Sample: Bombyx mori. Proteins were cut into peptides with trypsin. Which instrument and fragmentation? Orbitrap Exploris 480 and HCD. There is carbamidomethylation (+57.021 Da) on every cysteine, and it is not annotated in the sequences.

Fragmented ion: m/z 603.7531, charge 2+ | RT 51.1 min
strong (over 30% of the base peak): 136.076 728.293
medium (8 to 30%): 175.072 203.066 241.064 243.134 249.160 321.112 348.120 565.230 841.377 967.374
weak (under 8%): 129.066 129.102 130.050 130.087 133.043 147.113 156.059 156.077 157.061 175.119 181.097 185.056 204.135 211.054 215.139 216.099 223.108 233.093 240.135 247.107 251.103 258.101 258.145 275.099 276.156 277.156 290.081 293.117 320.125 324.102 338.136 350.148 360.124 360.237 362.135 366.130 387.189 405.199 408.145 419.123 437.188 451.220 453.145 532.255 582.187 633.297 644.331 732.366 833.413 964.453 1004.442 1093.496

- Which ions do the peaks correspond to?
  147.113  y1
276.156  y2
405.199  y3
565.230  y4
728.293  y5
841.377  y6
1004.442  y7
203.066  b2
366.130  b3
129.102  y1-H2O
130.087  y1-NH3
258.145  y2-H2O
387.189  y3-H2O
185.056  b2-H2O
348.120  b3-H2O
175.072  a2
338.136  a3
223.108  internal SY-CO
233.093  internal SY-H2O
249.160  internal YI-CO
251.103  internal SY
277.156  internal YI
290.081  internal CE
324.102  internal YC
419.123  internal CEE
437.188  internal IYC
453.145  internal YCE
582.187  internal YCEE
133.043  immonium C(cam)
136.076  immonium Y

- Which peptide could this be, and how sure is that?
  N(deam)SYIYCEEK
ID confidence: very strong, 98%

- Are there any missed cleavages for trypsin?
  It has none.